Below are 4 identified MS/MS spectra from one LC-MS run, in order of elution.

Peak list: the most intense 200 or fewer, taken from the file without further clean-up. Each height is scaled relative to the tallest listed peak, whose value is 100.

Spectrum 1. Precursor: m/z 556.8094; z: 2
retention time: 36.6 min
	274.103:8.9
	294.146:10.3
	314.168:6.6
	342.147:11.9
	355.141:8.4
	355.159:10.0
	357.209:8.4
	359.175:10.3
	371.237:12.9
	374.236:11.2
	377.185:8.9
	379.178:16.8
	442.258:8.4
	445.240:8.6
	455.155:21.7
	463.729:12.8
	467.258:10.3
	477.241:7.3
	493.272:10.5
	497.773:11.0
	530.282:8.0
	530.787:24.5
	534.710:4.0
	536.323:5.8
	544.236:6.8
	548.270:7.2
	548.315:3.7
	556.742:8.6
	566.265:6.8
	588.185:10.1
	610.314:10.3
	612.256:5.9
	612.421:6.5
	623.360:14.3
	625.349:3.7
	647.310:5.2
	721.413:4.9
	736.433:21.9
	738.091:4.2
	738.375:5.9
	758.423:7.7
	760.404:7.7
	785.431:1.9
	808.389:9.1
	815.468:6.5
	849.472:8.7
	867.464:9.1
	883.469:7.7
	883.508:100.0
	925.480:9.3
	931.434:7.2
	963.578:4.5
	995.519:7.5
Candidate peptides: {"TQFLSFNKK": "99%"}
Modifications: none
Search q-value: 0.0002
Residues the ladder does not order: T1-Q2, F6-K9
Peaks accounted for: 536.323 [y4] | 623.360 [y5] | 736.433 [y6] | 883.508 [y7] | 442.258 [y7²⁺] | 377.185 [b3] | 497.773 [y8-NH3²⁺] | 359.175 [b3-H2O]

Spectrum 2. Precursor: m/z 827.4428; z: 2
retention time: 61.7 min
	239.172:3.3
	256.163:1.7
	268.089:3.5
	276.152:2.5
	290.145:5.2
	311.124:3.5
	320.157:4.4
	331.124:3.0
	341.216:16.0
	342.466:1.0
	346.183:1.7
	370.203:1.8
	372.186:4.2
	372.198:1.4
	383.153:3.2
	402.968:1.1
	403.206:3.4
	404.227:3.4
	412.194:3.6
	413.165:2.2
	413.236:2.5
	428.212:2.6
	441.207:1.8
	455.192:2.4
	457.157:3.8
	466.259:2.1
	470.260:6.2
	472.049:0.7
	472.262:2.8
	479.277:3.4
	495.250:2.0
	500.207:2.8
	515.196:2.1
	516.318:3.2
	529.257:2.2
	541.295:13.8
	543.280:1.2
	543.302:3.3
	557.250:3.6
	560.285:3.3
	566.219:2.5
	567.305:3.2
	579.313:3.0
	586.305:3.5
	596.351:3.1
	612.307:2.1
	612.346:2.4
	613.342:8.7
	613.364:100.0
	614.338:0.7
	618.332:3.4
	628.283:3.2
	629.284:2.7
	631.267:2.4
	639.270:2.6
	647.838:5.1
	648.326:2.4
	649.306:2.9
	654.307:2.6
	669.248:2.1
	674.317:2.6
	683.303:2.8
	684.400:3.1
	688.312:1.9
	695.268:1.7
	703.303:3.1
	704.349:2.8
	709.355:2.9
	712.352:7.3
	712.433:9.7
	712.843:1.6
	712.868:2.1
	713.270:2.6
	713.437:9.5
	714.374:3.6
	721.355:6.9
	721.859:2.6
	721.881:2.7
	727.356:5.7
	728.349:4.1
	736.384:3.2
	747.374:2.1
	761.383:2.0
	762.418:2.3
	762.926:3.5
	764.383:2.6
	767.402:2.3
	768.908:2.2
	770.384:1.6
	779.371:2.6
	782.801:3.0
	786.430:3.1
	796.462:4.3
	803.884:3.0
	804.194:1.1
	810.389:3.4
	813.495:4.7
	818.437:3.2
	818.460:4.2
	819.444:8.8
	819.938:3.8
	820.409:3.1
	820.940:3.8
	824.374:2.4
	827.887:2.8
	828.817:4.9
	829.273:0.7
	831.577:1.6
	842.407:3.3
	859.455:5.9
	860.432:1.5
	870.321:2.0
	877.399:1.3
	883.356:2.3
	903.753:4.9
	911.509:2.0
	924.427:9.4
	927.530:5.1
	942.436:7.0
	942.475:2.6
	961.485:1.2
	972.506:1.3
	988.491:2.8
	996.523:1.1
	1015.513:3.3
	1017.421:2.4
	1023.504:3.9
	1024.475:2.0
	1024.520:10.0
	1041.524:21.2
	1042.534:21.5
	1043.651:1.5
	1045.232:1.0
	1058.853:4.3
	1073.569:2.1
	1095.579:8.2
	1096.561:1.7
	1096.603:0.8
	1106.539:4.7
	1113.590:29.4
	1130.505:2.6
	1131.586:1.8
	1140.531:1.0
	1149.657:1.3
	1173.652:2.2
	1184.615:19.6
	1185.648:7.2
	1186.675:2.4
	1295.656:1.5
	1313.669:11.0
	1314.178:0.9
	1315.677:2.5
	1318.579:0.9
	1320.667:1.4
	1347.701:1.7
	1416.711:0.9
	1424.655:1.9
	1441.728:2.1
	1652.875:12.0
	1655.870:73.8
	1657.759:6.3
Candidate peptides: {"VLQEAADNTVPLLDR": "99%"}
Modifications: none
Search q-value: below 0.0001
Species: Flavobacterium johnsoniae
Residues the ladder does not order: V1-L2, D14-R15
Peaks accounted for: 290.145 [y2] | 516.318 [y4] | 613.364 [y5] | 712.433 [y6] | 813.495 [y7] | 927.530 [y8] | 1042.534 [y9] | 1113.590 [y10] | 1184.615 [y11] | 1313.669 [y12] | 1441.728 [y13] | 721.355 [y13²⁺] | 341.216 [b3] | 470.260 [b4] | 541.295 [b5] | 612.346 [b6] | 727.356 [b7] | 942.436 [b9] | 1041.524 [b10] | 596.351 [y5-NH3] | 796.462 [y7-NH3] | 1024.520 [y9-H2O] | 1095.579 [y10-H2O] | 1096.561 [y10-NH3] | 1295.656 [y12-H2O] | 648.326 [y12-H2O²⁺] | 712.352 [y13-H2O²⁺] | 712.843 [y13-NH3²⁺] | 768.908 [y14-H2O²⁺] | 709.355 [b7-H2O] | 824.374 [b8-NH3] | 924.427 [b9-H2O] | 1023.504 [b10-H2O] | 1024.475 [b10-NH3] | 1347.701 [b13-NH3] | 818.437 [precursor-H2O²⁺] | 331.124 [int(DNT)] | 721.859 [y13²⁺ iso1]

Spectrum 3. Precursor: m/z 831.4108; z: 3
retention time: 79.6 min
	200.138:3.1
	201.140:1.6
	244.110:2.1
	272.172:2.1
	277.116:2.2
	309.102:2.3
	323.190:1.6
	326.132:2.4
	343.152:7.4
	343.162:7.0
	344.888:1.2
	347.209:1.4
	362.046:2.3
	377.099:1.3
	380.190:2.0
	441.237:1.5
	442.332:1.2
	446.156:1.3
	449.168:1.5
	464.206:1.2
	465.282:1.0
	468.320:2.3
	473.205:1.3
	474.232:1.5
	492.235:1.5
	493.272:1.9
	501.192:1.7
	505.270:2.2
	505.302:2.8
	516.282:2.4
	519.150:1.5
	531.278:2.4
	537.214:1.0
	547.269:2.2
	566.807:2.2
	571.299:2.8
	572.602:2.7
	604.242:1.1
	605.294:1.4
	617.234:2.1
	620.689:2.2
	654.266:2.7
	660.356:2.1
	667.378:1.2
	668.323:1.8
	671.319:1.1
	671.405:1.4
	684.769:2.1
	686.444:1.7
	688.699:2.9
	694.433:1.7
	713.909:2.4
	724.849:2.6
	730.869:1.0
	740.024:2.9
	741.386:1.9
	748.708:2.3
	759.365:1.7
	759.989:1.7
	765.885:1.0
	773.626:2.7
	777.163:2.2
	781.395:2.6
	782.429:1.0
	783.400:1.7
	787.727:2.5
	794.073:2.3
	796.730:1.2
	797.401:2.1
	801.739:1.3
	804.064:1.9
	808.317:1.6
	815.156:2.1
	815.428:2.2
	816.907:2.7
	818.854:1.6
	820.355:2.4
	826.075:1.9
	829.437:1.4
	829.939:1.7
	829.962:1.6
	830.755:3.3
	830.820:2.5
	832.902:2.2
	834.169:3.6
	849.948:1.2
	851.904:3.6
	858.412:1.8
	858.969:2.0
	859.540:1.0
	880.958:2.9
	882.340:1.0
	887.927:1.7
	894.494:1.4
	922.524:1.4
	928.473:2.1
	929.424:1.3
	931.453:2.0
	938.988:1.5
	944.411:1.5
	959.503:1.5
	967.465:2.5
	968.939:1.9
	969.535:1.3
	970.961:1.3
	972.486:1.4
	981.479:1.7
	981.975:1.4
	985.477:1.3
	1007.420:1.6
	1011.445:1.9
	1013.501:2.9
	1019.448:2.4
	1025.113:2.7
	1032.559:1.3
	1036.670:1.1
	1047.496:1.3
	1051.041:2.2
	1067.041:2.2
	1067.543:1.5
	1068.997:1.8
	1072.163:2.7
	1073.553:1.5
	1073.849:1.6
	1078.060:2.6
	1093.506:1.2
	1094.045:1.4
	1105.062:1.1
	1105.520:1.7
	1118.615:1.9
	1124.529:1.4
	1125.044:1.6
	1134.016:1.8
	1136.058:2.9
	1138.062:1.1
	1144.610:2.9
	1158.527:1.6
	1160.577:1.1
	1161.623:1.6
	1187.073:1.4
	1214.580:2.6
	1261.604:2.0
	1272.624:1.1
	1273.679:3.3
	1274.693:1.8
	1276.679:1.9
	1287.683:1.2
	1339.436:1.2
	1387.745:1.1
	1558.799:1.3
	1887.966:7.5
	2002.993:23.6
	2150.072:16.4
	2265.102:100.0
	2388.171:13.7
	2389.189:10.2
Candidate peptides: {"NIDFDETEAAILEHIFEETKK": "90%"}
Modifications: none
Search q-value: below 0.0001
Residues the ladder does not order: N1-I2, E6-T7, E8-I11, F16-E17, E18-K21
Peaks accounted for: 505.302 [y4] | 781.395 [y6] | 894.494 [y7] | 516.282 [y8²⁺] | 1160.577 [y9] | 1273.679 [y10] | 829.437 [y14²⁺] | 1887.966 [y16] | 2002.993 [y17] | 2150.072 [y18] | 2265.102 [y19] | 343.162 [b3] | 1067.041 [y18-NH3²⁺] | 1124.529 [y19-NH3²⁺] | 326.132 [b3-NH3] | 473.205 [b4-NH3] | 985.477 [b17-H2O²⁺] | 200.138 [a2] | 277.116 [int(FE)] | 829.939 [y14²⁺ iso1] | 1067.543 [y18-NH3²⁺ iso1] | 1274.693 [y10 iso1]

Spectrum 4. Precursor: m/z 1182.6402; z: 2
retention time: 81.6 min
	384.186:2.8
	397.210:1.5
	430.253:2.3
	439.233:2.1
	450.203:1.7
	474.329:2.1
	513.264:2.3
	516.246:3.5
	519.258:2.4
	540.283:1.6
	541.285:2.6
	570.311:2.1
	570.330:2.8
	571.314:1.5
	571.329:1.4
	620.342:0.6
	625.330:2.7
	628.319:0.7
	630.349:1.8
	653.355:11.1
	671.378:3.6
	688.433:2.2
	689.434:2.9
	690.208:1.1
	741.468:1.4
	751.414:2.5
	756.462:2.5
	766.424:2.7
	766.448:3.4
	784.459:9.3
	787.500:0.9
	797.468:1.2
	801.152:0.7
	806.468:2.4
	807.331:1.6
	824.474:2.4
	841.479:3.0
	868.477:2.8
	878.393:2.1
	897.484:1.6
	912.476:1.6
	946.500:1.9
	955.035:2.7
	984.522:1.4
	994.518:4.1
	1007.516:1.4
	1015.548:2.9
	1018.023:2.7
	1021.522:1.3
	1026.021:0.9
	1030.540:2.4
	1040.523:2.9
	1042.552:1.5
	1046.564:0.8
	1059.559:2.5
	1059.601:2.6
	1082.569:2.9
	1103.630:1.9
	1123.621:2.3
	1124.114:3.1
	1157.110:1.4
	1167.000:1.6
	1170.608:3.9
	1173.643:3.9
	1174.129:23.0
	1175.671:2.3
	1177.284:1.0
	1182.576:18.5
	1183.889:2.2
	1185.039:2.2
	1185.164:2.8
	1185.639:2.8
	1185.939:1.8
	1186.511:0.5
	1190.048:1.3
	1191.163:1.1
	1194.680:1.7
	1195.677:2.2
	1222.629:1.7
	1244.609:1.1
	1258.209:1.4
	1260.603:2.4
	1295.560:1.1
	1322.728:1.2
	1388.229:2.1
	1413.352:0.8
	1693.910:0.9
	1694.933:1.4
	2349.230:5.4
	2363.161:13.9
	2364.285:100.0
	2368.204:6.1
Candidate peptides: {"TGINALTIGSNQPYFVDVLLTK": "90%"}
Modifications: none
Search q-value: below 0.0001
Species: Flavobacterium johnsoniae
Residues the ladder does not order: T1-G2, I3-L6, S10-N11, P13-F15, D17-V18, L19-K22
Peaks accounted for: 474.329 [y4] | 688.433 [y6] | 787.500 [y7] | 1194.680 [y10] | 1322.728 [y11] | 1693.910 [y15] | 1103.630 [y20²⁺] | 570.330 [b6] | 671.378 [b7] | 784.459 [b8] | 841.479 [b9] | 1042.552 [b11] | 1170.608 [b12] | 1123.621 [y21-NH3²⁺] | 439.233 [b5-H2O] | 653.355 [b7-H2O] | 766.448 [b8-H2O] | 756.462 [a8] | 1173.643 [precursor-H2O²⁺] | 1174.129 [precursor-NH3²⁺] | 2364.285 [precursor] | 571.329 [b6 iso1] | 1124.114 [y21-NH3²⁺ iso1] | 1195.677 [y10 iso1]

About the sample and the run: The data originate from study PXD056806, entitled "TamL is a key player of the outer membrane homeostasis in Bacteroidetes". The origin of the sample is Flavobacterium johnsoniae. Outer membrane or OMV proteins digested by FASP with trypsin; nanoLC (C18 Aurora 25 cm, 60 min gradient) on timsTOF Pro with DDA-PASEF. Conditions of this sample: medium: CYE medium. Digestion was done with trypsin. Measured on timsTOF Pro.